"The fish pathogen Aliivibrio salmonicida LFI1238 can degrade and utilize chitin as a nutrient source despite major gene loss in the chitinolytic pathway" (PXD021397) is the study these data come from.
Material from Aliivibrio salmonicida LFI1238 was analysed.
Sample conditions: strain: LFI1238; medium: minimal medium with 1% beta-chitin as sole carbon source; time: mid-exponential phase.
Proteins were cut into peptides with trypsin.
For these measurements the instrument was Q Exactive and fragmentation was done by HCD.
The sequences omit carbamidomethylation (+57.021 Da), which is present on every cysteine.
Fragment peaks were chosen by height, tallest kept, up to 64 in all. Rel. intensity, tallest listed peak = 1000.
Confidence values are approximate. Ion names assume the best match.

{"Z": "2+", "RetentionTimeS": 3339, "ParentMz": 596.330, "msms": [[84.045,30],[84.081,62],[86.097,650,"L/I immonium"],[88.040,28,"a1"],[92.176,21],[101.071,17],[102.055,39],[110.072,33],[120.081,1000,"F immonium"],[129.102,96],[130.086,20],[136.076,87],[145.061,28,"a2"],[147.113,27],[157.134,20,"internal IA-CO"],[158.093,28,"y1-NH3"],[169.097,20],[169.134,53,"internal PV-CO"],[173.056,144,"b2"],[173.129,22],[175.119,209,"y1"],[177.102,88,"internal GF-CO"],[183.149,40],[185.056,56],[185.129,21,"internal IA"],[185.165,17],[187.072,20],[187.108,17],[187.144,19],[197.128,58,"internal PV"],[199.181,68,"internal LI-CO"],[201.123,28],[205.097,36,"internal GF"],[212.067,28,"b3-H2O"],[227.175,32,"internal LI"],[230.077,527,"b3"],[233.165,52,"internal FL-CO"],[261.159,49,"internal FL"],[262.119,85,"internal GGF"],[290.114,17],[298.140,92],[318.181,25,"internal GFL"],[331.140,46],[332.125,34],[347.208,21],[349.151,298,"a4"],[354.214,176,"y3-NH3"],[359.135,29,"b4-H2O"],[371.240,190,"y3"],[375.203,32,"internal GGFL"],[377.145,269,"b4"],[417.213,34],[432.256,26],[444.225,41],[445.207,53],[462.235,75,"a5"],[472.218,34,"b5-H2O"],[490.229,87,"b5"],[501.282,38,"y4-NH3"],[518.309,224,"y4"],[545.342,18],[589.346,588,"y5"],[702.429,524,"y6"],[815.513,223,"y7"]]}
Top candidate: DGGFLIAFPVR
Certainty: secure
Theoretical neutral mass: 1190.6448 Da | Protein: Uncharacterized protein (VSAL_p320_30, B6ET71) | Residues: 69-79 | Taxon: Aliivibrio salmonicida | Precursor neutral mass: 1190.645 Da | Order not shown by the fragments: D1-G2, P9-V10